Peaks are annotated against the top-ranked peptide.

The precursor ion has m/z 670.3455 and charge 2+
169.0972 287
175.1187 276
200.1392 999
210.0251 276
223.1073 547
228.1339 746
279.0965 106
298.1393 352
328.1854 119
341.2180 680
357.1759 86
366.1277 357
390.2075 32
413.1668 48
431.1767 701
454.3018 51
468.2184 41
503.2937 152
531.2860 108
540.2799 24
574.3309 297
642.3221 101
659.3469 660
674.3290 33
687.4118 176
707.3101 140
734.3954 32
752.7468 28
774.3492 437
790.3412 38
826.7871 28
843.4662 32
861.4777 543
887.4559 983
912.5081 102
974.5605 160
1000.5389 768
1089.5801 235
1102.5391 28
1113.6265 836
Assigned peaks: 175.1187 = y1 +R; 390.2075 = y3 +NT; 503.2937 = y4 +L; 574.3309 = y5 +A; 687.4118 = y6 +L; 861.4777 = y8 +SS; 974.5605 = y9 +L; 1089.5801 = y10 +D; 366.1277 = b3 +SYD; 843.4662 = y8-H2O; 223.1073 = a2
Assignment: SYDLSSLALNTR (99%)
Mods: none; Monoisotopic mass: 1338.6779 Da; Bond coverage: 8 of 11; Taxon: Salmo salar; Residues whose order the peaks leave open: S1-Y2, N10-T11

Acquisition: The sample was obtained from Salmo salar. Sample conditions: material: blood plasma. Protein digestion was performed with trypsin. Spectrometer: Q Exactive.